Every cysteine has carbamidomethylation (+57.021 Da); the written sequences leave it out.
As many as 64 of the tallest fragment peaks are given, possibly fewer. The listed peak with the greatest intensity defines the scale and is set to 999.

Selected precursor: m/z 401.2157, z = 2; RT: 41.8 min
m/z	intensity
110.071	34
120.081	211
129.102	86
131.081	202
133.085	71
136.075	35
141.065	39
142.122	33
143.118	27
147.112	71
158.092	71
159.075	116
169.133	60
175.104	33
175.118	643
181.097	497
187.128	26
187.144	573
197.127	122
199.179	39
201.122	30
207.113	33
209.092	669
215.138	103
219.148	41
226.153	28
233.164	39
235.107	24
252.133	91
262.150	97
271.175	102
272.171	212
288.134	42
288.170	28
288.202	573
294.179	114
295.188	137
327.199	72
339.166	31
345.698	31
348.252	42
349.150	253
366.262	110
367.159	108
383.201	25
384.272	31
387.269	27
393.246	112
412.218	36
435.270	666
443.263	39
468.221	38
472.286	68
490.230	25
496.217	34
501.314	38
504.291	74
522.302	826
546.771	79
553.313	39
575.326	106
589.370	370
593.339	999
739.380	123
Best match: [Gln->pyro-Glu]-QPASFIR (99%)
Elemental formula: C37H56N10O10 | Calculated monoisotopic mass: 800.4181 Da | Precursor error: -1.5 ppm | Matched intensity: 66% | Stretches of unproven order: none
Peak labels: 120.08 = imm. F, 131.08 = internal AS-CO, 141.07 = internal AS-H2O, 158.09 = y1-NH3, 159.08 = internal AS, 175.12 = y1, 181.10 = a2, 207.11 = internal SF-CO, 209.09 = b2, 235.11 = internal SF, 252.13 = a3, 271.18 = y2-NH3, 288.17 = y5-H2O²⁺, 288.20 = y2, 339.17 = a4, 345.70 = y6²⁺, 349.15 = b4-H2O, 367.16 = b4, 435.27 = y3, 496.22 = b5-H2O, 504.29 = y4-H2O, 522.30 = y4, 575.33 = y5-H2O, 593.34 = y5

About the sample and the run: Origin (species): Homo sapiens. Cleaved with trypsin. Fragmentation by HCD.